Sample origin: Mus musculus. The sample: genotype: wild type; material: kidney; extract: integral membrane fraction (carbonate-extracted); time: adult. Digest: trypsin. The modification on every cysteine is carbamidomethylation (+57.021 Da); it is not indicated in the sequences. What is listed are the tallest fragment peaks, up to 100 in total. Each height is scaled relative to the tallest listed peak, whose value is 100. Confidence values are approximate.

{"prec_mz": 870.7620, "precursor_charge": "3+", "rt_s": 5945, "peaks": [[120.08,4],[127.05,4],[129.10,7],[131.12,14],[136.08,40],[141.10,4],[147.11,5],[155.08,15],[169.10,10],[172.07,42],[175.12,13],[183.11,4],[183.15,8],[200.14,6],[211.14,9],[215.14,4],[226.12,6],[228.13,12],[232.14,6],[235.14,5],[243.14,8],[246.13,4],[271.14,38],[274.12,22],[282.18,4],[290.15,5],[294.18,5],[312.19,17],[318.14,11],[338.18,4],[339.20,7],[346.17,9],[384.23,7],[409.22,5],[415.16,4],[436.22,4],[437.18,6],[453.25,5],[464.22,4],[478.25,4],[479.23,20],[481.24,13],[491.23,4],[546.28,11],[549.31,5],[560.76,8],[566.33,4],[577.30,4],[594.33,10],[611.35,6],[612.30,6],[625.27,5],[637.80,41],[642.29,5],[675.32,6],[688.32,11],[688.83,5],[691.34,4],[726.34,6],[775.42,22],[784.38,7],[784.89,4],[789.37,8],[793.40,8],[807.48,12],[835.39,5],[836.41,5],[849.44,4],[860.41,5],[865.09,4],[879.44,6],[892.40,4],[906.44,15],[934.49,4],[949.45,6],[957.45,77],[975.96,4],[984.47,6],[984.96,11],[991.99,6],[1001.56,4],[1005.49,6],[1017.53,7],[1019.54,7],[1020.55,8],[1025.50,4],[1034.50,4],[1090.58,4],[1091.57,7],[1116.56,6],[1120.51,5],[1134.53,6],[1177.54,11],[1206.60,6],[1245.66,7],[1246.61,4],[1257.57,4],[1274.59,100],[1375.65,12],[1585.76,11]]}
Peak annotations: 175.12 (y1 +R), 338.18 (y2 +Y), 409.22 (y3 +A), 546.28 (y4 +H), 675.32 (y5 +E), 789.37 (y6 +N), 860.41 (y7 +A), 957.45 (y8 +P), 479.23 (y8 2+), 1120.51 (y9 +Y), 560.76 (y9 2+), 1177.54 (y10 +G), 1274.59 (y11 +P), 637.80 (y11 2+), 1375.65 (y12 +T), 688.32 (y12 2+), 1585.76 (y14 +PL), 793.40 (y14 2+), 172.07 (b2 +GN), 271.14 (b3 +V), 384.23 (b4 +L), 611.35 (b6 +NL), 1025.50 (b11), 1257.57 (y11-NH3), 784.38 (y14-H2O 2+), 784.89 (y14-NH3 2+), 481.24 (b5-NH3), 594.33 (b6-NH3), 836.41 (b9-NH3), 243.14 (a3), 865.09 (precursor-NH3 3+), 141.10 (internal PA-CO), 155.08 (internal PG), 169.10 (internal PA), 183.15 (internal PL-CO), 200.14 (internal LN-CO), 211.14 (internal PL), 215.14 (internal LT), 228.13 (internal LN), 294.18 (internal PLT-H2O), 312.19 (internal PLT), 318.14 (internal PGY), 136.08 (immonium Y)
Candidate: GNVLNLNGAGDPLTPGYPANEHAYR - firm, 99%
Molecular formula: C114H172N34O37 | Theoretical neutral mass: 2609.2623 Da | Precursor mass error: +0.7 ppm | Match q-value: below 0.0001 | Protein: Glutamate carboxypeptidase 2 (Folh1, O35409) | Location: 258-282 | Organism: Mus musculus | Observed mass: 2609.264 Da